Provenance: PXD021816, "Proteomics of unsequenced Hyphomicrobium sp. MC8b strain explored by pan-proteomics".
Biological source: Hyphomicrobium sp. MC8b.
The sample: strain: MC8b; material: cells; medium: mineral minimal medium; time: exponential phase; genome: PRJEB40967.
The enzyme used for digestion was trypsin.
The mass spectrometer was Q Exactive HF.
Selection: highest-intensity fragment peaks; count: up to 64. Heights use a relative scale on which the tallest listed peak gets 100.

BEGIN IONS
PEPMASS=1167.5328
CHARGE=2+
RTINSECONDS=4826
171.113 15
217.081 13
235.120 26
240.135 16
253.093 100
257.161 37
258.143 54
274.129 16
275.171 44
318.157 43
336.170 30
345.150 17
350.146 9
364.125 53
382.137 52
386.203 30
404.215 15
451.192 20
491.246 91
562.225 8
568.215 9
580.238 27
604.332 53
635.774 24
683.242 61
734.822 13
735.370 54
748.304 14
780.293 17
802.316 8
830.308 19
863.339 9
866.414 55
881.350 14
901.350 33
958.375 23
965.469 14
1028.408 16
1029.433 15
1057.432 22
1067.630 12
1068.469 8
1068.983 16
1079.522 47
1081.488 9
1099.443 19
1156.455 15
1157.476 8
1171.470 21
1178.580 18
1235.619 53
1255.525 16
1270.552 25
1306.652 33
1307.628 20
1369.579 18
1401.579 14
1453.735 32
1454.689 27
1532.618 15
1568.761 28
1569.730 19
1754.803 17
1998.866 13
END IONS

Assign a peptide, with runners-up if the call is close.
HDEWDFAGVNVIMLSEQTDK
Match probability: 0.90

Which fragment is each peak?
253.093	b2
364.125	b3-H2O
382.137	b3
491.246	y4
568.215	b4
635.774	b11^2+
683.242	b5
802.316	a6
830.308	b6
901.350	b7
958.375	b8
1057.432	b9
1171.470	b10
1270.552	b11

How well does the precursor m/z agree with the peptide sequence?
The error is -5.3 ppm relative to the theoretical m/z of 1167.5390.

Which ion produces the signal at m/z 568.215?
m/z 568.215: b4, the first 4 residues (HDEW), charge 1+.

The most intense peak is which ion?
The signal at m/z 253.093 corresponds to b2, namely the first 2 residues (HD), charge 1+.